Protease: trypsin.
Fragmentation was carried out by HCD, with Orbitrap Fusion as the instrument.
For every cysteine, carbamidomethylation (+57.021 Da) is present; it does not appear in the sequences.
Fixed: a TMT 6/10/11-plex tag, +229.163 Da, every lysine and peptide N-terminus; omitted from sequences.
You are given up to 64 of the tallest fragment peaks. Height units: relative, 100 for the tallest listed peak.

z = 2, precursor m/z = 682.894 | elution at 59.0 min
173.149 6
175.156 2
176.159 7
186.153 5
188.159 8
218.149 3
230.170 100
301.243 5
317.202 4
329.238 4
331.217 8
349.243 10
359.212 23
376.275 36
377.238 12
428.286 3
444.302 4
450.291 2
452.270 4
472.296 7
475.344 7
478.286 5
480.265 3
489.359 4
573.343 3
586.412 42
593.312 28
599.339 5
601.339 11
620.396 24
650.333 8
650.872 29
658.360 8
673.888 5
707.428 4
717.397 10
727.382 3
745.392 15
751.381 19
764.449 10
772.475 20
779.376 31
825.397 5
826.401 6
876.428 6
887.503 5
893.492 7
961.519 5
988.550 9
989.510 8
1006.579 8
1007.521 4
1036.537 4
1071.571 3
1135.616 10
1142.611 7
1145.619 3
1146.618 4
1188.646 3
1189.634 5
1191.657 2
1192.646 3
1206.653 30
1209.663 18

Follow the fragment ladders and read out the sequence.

The precursor has m/z 682.894 and charge 2+, which gives a neutral mass of 1363.773 Da.

For the y series, read from the C-terminus and start from water plus a proton (19.018):
y1 376.275: +357.257 = K(+229.16)
y2 489.359: +113.084 = L/I
y3 586.412: +97.053 = P
y(n) 772.475: +186.063 = a gap (could be W, or A + D, or E + G, in either order)
y(n) 887.503: +115.028 = D
y(n) 988.550: +101.047 = T
Final y -> MH+: 376.23 = F with the terminal +229.16

b-ion series, N-terminus onward, starting at 1.007 (a proton):
b1 377.238: +376.231 = F with the terminal +229.16
b2 478.286: +101.048 = T
b3 593.312: +115.026 = D
b4 650.333: +57.021 = G
b5 779.376: +129.043 = E
b6 876.428: +97.052 = P
b7 989.510: +113.082 = L/I
Spacing between the final b ion and MH+ minus water: 357.26 = K(+229.16)

Sequence matched: FTDGEPLK (theoretical mass 1363.775 Da). These steps cannot tell L from I.

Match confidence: 99%
Explained peaks: y1 = 376.275, y2 = 489.359, y3 = 586.412, y5 = 772.475, y6 = 887.503, y7 = 988.550, b1 = 377.238, b2 = 478.286, b3 = 593.312, b4 = 650.333, b5 = 779.376, b6 = 876.428, b7 = 989.510, a1 = 349.243, a2 = 450.291, a5 = 751.381, a7 = 961.519, parent-H2O++ = 673.888, cleaved tag = 230.170